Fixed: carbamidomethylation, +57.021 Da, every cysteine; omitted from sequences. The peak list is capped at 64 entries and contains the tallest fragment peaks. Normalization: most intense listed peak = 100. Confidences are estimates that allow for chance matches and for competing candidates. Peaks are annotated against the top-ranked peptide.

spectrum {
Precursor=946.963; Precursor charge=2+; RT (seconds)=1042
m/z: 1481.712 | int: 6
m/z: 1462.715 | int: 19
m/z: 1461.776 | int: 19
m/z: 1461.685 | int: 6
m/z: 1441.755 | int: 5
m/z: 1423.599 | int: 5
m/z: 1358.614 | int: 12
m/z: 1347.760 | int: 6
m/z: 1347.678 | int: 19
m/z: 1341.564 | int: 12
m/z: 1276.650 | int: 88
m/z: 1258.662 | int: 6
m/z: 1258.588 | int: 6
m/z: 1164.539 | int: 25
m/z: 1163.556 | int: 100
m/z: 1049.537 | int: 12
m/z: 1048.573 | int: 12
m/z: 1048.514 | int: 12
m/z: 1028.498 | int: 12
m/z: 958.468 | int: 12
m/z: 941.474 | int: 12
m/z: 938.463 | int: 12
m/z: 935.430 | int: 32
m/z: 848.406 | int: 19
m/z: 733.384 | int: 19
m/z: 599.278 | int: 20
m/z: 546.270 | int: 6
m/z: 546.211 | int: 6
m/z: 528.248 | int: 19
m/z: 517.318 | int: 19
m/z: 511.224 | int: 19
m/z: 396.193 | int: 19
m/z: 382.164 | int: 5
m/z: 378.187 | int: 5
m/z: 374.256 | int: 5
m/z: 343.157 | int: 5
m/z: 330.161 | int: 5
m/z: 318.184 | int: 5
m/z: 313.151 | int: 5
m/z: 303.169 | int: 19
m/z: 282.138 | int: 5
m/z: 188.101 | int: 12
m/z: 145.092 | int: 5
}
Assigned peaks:
- b4-H2O, 313.151
- y4, 517.318
- b6-H2O, 528.248
- b7-H2O, 599.278
- y6, 733.384
- y7, 848.406
- y8, 935.430
- precursor-NH3^2+, 938.463
- b10-NH3, 941.474
- b10, 958.468
- b11-NH3, 1028.498
- y9, 1048.514
- y10, 1163.556
- y11, 1276.650
- y12, 1347.678
- b14-H2O, 1358.614
Possible identities: {"TAGTTNAIDLSDSETIQR": "90%"}
Modified residues: none; Formula: C76H129N23O33; Theoretical neutral mass: 1891.9123 Da; Bond coverage: 8 of 17; Neutral mass: 1891.911 Da

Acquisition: Sample conditions: organism: Schwanniomyces etchellsii; strain: CECT 11406; material: yeast cells. Proteolysis: trypsin. Measured on TripleTOF 6600+.